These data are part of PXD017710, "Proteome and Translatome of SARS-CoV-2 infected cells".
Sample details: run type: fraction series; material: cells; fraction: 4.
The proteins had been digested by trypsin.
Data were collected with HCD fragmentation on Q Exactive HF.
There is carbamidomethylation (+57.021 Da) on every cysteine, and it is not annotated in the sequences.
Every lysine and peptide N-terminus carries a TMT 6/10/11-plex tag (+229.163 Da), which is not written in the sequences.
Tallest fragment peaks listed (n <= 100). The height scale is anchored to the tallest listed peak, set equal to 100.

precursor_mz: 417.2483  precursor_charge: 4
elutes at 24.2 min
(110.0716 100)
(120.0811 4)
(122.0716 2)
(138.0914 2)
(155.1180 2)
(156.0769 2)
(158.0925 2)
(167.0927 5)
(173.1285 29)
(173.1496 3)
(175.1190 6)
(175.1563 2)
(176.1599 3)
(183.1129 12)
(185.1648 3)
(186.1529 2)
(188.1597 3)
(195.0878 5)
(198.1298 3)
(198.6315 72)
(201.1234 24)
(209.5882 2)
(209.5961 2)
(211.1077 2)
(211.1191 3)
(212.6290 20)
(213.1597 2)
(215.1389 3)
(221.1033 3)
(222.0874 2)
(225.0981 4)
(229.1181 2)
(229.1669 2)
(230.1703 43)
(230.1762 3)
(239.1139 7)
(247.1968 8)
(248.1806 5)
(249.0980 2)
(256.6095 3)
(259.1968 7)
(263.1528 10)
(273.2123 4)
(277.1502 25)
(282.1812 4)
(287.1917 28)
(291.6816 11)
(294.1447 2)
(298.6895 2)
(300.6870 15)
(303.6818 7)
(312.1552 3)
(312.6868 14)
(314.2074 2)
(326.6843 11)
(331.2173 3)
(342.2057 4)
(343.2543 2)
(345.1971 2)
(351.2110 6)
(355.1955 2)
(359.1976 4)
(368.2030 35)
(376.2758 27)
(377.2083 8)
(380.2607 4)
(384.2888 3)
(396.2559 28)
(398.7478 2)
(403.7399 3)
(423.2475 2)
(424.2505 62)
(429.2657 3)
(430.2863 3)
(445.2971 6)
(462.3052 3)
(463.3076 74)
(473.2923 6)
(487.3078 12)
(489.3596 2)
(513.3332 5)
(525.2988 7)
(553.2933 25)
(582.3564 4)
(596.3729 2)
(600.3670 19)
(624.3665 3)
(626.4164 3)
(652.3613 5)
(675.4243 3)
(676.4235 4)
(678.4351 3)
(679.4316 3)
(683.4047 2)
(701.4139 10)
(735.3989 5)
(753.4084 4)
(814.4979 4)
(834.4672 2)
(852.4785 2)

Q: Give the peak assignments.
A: 110.0716 (immonium H), 173.1285 (int(VT-CO)), 183.1129 (int(VT-H2O)), 185.1648 (int(VL-CO)), 201.1234 (int(VT)), 211.1077 (int(EV-H2O)), 211.1191 (int(TH-CO)), 212.6290 (b2++), 213.1597 (int(VL)), 215.1389 (int(LT)), 221.1033 (int(TH-H2O)), 225.0981 (int(HS)), 229.1181 (int(EV)), 230.1703 (tag ion), 239.1139 (int(TH)), 259.1968 (a1), 277.1502 (b3++), 287.1917 (b1), 291.6816 (y3-H2O++), 300.6870 (y3++), 314.2074 (int(TVL)), 326.6843 (b4++), 342.2057 (y4-H2O++), 351.2110 (y4++), 368.2030 (b5-H2O++), 376.2758 (y1), 377.2083 (b5++), 396.2559 (a2), 398.7478 (y5-H2O++), 424.2505 (b2), 445.2971 (y2-H2O), 463.3076 (y2), 525.2988 (a3), 553.2933 (b3), 582.3564 (y3-H2O), 600.3670 (y3), 624.3665 (a4), 652.3613 (b4), 683.4047 (y4-H2O), 701.4139 (y4), 735.3989 (b5-H2O), 753.4084 (b5), 814.4979 (y5), 834.4672 (b6-H2O), 852.4785 (b6)

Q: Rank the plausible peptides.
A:
1. GHEVTVLTHSK (confident, 99%)

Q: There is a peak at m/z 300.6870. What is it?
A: It is y3++ at m/z 300.6870: the last 3 residues (HSK), charge 2+.

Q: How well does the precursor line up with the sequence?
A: The error is +1.5 ppm, given a calculated m/z of 417.2477.